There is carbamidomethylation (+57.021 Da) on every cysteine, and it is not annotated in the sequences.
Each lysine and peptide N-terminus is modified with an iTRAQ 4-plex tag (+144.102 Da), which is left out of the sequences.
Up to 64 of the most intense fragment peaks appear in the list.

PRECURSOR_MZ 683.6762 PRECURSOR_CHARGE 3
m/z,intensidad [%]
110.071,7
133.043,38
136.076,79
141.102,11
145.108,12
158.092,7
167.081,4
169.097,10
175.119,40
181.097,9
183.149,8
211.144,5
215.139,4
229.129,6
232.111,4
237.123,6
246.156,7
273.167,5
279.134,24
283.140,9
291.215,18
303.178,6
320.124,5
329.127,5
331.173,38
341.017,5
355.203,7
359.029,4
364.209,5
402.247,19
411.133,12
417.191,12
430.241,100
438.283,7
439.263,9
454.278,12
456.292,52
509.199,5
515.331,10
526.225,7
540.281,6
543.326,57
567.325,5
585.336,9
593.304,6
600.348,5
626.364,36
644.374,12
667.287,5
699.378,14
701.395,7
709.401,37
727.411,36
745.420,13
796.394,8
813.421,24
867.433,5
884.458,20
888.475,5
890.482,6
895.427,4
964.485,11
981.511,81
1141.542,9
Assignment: GEVITTYCPANNEPIAR
Estimated confidence: 99%
Competing matches: -
Mods: only the fixed ones; Share of listed intensity explained: 79%; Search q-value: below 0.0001; From protein: Alpha-aminoadipic semialdehyde dehydrogenase (Aldh7a1, Q9DBF1); Position in protein: 63-79; Organism: Mus musculus; Measured neutral mass: 2048.007 Da; Stretches of unproven order: G1-E2, P14-I15
Ions assigned: imm. C(cam) 133.043, imm. Y 136.076, int PA-CO 141.102, cleaved tag 145.108, y1-NH3 158.092, int PA 169.097, y1 175.119, int PI-CO 183.149, int PI 211.144, int IT 215.139, y2-NH3 229.129, y2 246.156, int PAN 283.140, a2 303.178, int CPA 329.127, b2 331.173, a3 402.247, b3 430.241, y4-H2O 438.283, y4-NH3 439.263, y4 456.292, a4 515.331, int PANNE 526.225, b4 543.326, y5-H2O 567.325, y5 585.336, b5-H2O 626.364, b5 644.374, y6 699.378, b6-H2O 727.411, b6 745.420, y7-NH3 796.394, y7 813.421, y8-NH3 867.433, y8 884.458, b7-H2O 890.482, y9-NH3 964.485, y9 981.511, y10 1141.542

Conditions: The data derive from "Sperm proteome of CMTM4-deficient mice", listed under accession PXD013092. The sample derives from Mus musculus. Sample conditions: material: sperm; itraq mix: Cmtm4 knockout and wild type. The digestion used trypsin. Analysis was carried out on Q Exactive.